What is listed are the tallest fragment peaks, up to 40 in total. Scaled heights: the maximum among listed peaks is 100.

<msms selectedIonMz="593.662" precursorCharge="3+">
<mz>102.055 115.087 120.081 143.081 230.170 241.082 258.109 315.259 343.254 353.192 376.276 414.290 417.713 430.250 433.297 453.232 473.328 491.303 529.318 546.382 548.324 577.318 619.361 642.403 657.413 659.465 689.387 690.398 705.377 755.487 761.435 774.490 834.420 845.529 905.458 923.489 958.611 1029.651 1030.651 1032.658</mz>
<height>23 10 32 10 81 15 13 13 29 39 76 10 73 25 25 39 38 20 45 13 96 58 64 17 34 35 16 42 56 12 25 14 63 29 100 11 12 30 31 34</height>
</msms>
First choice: (tmt)-EAFQEALAAAGDK(tmt)
Estimated probability: 99%
Elemental formula: C73[13C]8H129N17[15N]2O25
Matched intensity: 56%
Neutral mass: 1777.964 Da
Identified fragments:
- imm(E), 102.06
- int(AA-CO), 115.09
- imm(F), 120.08
- int(AA), 143.08
- cleaved tag, 230.17
- int(QE), 258.11
- y1, 376.28
- b2, 430.25
- y2, 491.30
- y3, 548.32
- b3, 577.32
- y4, 619.36
- y5, 690.40
- b4, 705.38
- y6, 761.44
- b5, 834.42
- b6, 905.46

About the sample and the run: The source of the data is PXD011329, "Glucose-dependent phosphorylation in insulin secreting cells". This one is from Rattus norvegicus. Sample conditions: strain: INS-1E; material: cell lysate; medium: Krebs-Ringer bicarbonate HEPES buffer; multiplexed conditions: high glucose 16.7 mM and low glucose 2.5 mM at 5, 30 and 60 min. Proteolytic enzyme: trypsin. These spectra were measured on LTQ Orbitrap Elite.